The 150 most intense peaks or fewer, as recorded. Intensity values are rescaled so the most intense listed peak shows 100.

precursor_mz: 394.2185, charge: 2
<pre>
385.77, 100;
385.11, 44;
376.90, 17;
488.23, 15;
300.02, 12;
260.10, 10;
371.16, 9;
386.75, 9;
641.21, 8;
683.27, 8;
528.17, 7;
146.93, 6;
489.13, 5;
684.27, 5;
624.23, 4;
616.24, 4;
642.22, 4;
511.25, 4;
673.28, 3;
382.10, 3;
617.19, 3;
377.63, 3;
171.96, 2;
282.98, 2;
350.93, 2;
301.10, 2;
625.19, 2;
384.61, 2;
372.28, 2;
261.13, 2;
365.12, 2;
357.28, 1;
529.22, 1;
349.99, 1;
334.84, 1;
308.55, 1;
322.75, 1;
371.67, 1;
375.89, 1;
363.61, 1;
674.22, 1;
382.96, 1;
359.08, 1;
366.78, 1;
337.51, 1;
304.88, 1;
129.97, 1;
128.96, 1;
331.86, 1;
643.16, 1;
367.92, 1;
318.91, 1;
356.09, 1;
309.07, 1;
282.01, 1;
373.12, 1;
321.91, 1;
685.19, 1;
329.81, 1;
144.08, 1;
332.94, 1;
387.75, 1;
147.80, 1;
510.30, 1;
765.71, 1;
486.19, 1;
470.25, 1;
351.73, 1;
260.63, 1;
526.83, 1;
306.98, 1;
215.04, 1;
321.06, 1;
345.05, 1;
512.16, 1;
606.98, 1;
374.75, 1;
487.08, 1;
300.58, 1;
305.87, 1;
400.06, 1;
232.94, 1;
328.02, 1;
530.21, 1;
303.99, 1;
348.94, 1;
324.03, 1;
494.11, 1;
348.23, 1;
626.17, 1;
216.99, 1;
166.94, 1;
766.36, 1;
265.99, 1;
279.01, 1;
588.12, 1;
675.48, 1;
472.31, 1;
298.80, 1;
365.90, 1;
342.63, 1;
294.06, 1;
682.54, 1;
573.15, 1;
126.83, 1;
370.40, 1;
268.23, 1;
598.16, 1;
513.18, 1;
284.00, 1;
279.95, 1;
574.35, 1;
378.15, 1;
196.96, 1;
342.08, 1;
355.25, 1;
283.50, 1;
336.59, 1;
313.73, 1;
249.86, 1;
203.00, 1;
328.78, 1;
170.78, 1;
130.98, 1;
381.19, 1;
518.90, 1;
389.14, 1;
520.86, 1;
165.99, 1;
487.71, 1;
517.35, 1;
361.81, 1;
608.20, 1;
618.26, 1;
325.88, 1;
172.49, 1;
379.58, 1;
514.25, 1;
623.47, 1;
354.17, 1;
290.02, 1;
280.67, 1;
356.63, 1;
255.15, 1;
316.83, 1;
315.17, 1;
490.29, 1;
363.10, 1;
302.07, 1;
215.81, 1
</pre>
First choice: NGQVEIK [70%]
Observed mass: 786.422 Da
Fragment ions:
146.93,y1
171.96,b2
260.10,y2
282.98,b3-NH3
300.02,b3
371.16,y3-H2O
382.10,b4-NH3
382.96,b4-NH3 M+1
385.11,precursor-H2O^2+
488.23,y4
489.13,y4 M+1
511.25,b5-NH3
512.16,b5-NH3 M+1
528.17,b5
529.22,b5 M+1
616.24,y5
624.23,b6-NH3
625.19,b6-NH3 M+1
641.21,b6
642.22,b6 M+1
673.28,y6
674.22,y6 M+1

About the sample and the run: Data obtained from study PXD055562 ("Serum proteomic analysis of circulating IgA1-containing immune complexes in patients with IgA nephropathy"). The sample was obtained from Homo sapiens. Experimental condition: material: blood serum; extract: IgA1 immune complex fraction. Digest: trypsin. Mass spectrometer used: LTQ Orbitrap Velos. Fragments were measured at unit resolution, so match them within 0.5 m/z.